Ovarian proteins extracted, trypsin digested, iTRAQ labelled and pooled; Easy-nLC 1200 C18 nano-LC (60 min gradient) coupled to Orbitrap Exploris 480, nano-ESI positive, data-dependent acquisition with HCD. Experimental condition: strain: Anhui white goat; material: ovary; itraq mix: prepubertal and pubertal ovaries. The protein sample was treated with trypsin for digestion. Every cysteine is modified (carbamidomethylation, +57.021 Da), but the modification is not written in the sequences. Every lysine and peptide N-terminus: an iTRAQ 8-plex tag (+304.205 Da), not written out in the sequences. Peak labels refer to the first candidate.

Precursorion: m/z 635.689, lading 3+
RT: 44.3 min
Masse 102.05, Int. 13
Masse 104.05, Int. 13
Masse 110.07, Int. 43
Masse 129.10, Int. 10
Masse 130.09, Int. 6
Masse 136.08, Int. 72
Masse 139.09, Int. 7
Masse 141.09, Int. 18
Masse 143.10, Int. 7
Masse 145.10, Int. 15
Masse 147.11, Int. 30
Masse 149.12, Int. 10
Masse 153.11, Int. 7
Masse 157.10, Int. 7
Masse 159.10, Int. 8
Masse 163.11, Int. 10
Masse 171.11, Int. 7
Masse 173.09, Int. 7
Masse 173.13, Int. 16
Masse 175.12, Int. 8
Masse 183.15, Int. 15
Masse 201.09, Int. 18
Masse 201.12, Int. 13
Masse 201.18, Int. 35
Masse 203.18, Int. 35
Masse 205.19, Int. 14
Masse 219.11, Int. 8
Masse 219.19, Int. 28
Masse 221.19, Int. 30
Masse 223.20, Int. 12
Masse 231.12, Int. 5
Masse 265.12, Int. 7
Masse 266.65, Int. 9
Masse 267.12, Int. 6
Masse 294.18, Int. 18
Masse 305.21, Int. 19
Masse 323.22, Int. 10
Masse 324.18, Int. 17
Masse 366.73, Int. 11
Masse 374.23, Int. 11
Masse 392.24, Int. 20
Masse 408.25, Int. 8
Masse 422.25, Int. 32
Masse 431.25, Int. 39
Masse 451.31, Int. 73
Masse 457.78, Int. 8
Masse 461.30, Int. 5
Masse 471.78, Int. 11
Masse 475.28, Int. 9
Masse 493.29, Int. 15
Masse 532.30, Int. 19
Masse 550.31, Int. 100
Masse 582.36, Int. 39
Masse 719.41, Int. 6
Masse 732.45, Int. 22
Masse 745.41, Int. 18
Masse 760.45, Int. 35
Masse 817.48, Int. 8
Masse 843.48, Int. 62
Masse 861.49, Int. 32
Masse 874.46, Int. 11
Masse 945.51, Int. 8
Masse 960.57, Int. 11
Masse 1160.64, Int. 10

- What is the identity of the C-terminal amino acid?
  K, that is, lysine.

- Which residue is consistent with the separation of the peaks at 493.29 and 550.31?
  The gap amounts to 57.02; the matching residue is glycine (G) at residue mass 57.02.

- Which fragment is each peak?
  451.31,y1+ +K
582.36,y2+ +M
745.41,y3+ +Y
874.46,y4+ +E
945.51,y5+ +A
392.24,b1+ +S
493.29,b2+ +T
550.31,b3+ +G
760.45,b5+ +PI
861.49,b6+ +T
960.57,b7+ +V
1160.64,b9+ +AE
475.28,b2-H2O+
532.30,b3-H2O+
843.48,b6-H2O+
732.45,a5+
171.11,internal-VA
173.09,internal-AE-CO
173.13,internal-TV-CO
201.09,internal-AE
201.12,internal-TV
102.05,imm(E)
104.05,imm(M)
136.08,imm(Y)
305.21,tag ion

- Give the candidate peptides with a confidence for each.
  STGPITVAEYMK (confidence 0.99)

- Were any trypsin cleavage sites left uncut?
  No, none.

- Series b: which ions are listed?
  b1, b2, b3, b5, b6, b7 and b9.